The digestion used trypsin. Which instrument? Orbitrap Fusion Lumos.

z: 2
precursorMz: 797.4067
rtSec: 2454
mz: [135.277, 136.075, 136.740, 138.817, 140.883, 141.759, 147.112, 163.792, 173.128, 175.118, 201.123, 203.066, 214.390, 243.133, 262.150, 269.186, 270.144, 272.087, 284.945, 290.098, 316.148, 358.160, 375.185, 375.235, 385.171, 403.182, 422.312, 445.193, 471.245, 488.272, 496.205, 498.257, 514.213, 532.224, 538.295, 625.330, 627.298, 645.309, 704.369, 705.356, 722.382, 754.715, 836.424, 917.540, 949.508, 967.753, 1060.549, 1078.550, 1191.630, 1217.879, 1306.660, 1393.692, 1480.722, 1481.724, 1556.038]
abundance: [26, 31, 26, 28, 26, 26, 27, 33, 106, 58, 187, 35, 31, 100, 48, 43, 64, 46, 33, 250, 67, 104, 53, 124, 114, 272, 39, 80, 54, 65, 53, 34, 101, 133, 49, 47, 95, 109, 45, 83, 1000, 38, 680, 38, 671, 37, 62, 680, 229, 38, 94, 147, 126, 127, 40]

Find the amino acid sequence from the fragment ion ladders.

The precursor's neutral mass is 1592.799 Da, given m/z 797.4067 and charge 2+.

y series | from C-terminus | start H2O + H+ (19.018):
y1 175.118: +156.100 = R
y2 262.150: +87.032 = S
y3 375.235: +113.085 = L/I
y4 538.295: +163.060 = Y
y5 625.330: +87.035 = S
y6 722.382: +97.052 = P
y7 836.424: +114.042 = N
y8 949.508: +113.084 = L/I
y9 1078.550: +129.042 = E
y10 1191.630: +113.080 = L/I
y11 1306.660: +115.030 = D
y12 1393.692: +87.032 = S
y13 1480.722: +87.030 = S
Going from the last y ion to the whole peptide (MH+): 113.08 = L/I

b series from the N-terminal end, starting value H+ (1.007):
b2 201.123: +200.116 = a gap that may be L/I + S, or T + V (this step gives no order)
b4 403.182: +202.059 = a gap that may be A + M, or D + S (this step gives no order)
b6 645.309: +242.127 = a gap that may be E + L/I, or K + N (this step gives no order)

ISSDLELNPSYLSR, calculated mass 1592.805 Da, is the peptide that was matched. The ladders do not distinguish L from I.

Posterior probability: 99%
Assignments: Imm-Y (136.075); a2 (173.128); y1 (175.118); b2 (201.123); int(SD) (203.066); int(LE) (243.133); y2 (262.150); b3-H2O (270.144); int(SSD-H2O) (272.087); int(SSD) (290.098); int(SDL) (316.148); int(DLE) (358.160); a4 (375.185); y3 (375.235); b4-H2O (385.171); b4 (403.182); int(SDLE) (445.193); int(DLEL) (471.245); b5-H2O (498.257); y4 (538.295); y5 (625.330); b6-H2O (627.298); b6 (645.309); y6-H2O (704.369); y6-NH3 (705.356); y6 (722.382); y7 (836.424); y8 (949.508); y9-H2O (1060.549); y9 (1078.550); y10 (1191.630); y11 (1306.660); y12 (1393.692); y13 (1480.722); y13 isotope (1481.724)